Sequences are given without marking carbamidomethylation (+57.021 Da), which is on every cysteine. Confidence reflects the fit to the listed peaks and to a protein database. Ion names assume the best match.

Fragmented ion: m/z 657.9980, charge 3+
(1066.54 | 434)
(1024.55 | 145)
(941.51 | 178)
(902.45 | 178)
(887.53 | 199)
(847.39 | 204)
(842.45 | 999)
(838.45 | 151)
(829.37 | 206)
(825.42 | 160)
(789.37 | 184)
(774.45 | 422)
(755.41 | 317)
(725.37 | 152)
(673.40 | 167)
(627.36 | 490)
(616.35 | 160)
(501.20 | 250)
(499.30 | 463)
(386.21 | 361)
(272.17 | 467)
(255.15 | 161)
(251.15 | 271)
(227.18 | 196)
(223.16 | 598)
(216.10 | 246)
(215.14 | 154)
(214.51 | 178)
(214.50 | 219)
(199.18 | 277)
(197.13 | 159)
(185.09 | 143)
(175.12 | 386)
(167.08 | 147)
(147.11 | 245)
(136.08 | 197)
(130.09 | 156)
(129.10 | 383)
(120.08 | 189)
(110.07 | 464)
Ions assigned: 175.12 is y1; 272.17 is y2; 386.21 is y3; 499.30 is y4; 627.36 is y5; 755.41 is y6; 842.45 is y7; 941.51 is y8; 847.39 is b7; 255.15 is y2-NH3; 825.42 is y7-NH3; 501.20 is b4-NH3; 829.37 is b7-H2O; 1066.54 is b10-CH4SO; 167.08 is int. PS-H2O; 185.09 is int. PS; 197.13 is int. LT-H2O; 215.14 is int. LT; 216.10 is int. SQ
Top hit: QLEM(+15.99)LTDPSVSQQINPR
Match confidence: confident
Modified residues: oxidation on M4
Chemical formula: C82H138N24O30S
Protein match: HAUS augmin-like complex subunit 3 (HAUS3, Q68CZ6)
Protein positions: 422-438
Organism: Homo sapiens
Neutral mass: 1970.972 Da

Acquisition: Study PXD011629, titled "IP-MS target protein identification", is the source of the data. Monoclonal antibodies were used to immunoprecipitate their target proteins from cell culture extracts, maize or zebrafish tissue lysates. The specific bands, identified by comparison with a negative antibody control on SDS-PAGE and Western blot, were excised and analysed by LC-MS/MS to identify the antigen. Sample details: material: SDS-PAGE gel band of immunoprecipitate; treatment: immunoprecipitation with monoclonal antibody; extract: antibody pull-down, in-gel digest. enzyme=trypsin. Fragmented using HCD.